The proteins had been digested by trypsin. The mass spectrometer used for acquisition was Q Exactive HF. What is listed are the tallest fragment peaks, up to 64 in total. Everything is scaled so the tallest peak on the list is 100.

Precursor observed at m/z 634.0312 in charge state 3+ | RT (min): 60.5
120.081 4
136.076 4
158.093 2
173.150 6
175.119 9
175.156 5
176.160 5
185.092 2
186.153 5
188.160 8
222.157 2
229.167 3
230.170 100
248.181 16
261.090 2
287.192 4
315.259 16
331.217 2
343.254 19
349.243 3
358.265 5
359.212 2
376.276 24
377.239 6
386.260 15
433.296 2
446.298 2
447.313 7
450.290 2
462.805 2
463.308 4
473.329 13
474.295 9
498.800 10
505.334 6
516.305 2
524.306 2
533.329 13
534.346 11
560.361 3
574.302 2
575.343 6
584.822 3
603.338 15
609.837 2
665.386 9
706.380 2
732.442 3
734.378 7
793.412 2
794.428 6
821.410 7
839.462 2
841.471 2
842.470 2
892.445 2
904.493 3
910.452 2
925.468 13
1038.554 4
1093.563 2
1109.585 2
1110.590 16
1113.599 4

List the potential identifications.
[+229.1629]-FFK[+229.1629]N[+0.9840]GDTASPK[+229.1629] (almost certain, 99%)

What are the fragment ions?
376.276,y1
473.329,y2
560.361,y3
732.442,y5
904.493,y7
377.239,b1
524.306,b2
498.800,b4^2
584.822,b6^2
358.265,y1-H2O
349.243,a1
120.081,imm(F)
230.170,tag ion

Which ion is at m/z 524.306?
m/z 524.306 is identified as b2, representing the first 2 residues (FF), charge 1+.

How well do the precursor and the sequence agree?
The m/z should be 634.0310 in theory, so the error is +0.4 ppm.

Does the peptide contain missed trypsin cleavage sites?
1 left uncut: after K3.